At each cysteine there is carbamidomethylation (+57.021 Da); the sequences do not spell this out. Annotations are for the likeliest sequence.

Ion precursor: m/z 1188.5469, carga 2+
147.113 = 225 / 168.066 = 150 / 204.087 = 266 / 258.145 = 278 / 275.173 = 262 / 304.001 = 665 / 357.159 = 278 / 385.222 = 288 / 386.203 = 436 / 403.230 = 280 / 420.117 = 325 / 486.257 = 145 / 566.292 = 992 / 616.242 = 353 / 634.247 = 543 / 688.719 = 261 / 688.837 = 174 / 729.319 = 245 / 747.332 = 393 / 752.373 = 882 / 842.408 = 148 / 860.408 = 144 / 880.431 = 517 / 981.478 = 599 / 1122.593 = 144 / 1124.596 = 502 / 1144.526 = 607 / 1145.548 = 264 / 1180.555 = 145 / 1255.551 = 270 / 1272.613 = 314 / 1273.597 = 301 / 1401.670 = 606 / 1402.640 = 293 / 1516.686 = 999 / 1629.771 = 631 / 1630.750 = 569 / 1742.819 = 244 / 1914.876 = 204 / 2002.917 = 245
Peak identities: {"147.113": "y1", "258.145": "y2-NH3", "275.173": "y2", "357.159": "b3-H2O", "385.222": "y3-H2O", "386.203": "y3-NH3", "403.230": "y3", "420.117": "internal-CSGD", "566.292": "y4", "616.242": "b6-H2O", "634.247": "b6", "729.319": "b7-H2O", "747.332": "b7", "752.373": "y5", "842.408": "b8-H2O", "860.408": "b8", "880.431": "y6", "981.478": "y7", "1144.526": "y8", "1255.551": "y9-NH3", "1272.613": "y9", "1401.670": "y10", "1516.686": "y11", "1629.771": "y12", "1742.819": "y13", "1914.876": "y15"}
Peptide: ITCSGDLLDEQYTQWYQQK
ID confidence: firm, 99%
Next best: none in contention
Modified residues: only the fixed ones
Calculated mass: 2375.0740 Da
Error: +2.2 ppm
Matched intensity: 73%
Bonds covered: 14 of 18
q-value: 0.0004
Protein match: Ig-like domain-containing protein (A0AAA9SGJ8)
Organism: Bos taurus
Observed mass: 2375.079 Da
Residues whose order the peaks leave open: I1-S4, G5-D6

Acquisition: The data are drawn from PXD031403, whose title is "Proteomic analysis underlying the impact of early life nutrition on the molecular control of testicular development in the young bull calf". Sample: Bos taurus. Sample conditions: material: testes parenchyma. Enzymatic digestion was performed using trypsin. Recorded with HCD fragmentation (instrument: Q Exactive).